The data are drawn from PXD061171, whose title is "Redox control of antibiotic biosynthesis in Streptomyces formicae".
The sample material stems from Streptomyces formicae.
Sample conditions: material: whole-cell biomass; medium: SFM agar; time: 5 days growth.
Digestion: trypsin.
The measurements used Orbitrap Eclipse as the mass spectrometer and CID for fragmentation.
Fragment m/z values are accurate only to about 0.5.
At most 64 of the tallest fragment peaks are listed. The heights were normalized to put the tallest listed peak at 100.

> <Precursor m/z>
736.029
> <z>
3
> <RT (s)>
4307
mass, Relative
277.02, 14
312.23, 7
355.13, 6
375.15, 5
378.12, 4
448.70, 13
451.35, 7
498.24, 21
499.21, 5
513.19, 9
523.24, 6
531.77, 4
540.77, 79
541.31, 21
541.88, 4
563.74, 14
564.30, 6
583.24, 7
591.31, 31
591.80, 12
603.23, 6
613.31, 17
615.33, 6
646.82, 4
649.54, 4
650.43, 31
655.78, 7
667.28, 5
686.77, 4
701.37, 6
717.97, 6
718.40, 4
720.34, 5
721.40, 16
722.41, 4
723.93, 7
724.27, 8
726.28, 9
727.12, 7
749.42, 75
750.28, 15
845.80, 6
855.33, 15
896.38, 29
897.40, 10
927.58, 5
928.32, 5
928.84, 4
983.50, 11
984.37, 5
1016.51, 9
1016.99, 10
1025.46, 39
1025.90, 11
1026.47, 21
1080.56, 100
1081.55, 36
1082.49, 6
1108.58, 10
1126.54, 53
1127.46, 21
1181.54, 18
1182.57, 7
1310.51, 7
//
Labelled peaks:
m/z 312.23: y2
m/z 448.70: b5^2
m/z 498.24: y3
m/z 499.21: y3 M+1
m/z 531.77: y8-H2O^2
m/z 540.77: y8^2
m/z 563.74: b7^2
m/z 591.31: y9^2
m/z 613.31: y4
m/z 646.82: y10-H2O^2
m/z 650.43: b3
m/z 655.78: y10^2
m/z 720.34: y11-H2O^2
m/z 721.40: a4
m/z 726.28: y5
m/z 749.42: b4
m/z 750.28: b4 M+1
m/z 855.33: y6
m/z 896.38: b5
m/z 897.40: b5 M+1
m/z 983.50: y7
m/z 984.37: y7 M+1
m/z 1016.51: b14^2
m/z 1025.46: b6
m/z 1080.56: y8
m/z 1081.55: y8 M+1
m/z 1108.58: b7-H2O
m/z 1126.54: b7
m/z 1127.46: b7 M+1
m/z 1181.54: y9
m/z 1182.57: y9 M+1
m/z 1310.51: y10
Sequence: [TMTpro]-DTEVFETPQELDWHR
Confidence: 99%
Modified residues: a TMTpro tag on the N-terminus | Molecular formula: C92[13C]7H145N23[15N]2O32 | Monoisotopic mass: 2205.0663 Da | Share of listed intensity explained: 75% | Source protein: Putative cytochrome P450 (KY5_6369c, A0A291QIN3) | Position in protein: 319-333 | Neutral mass: 2205.065 Da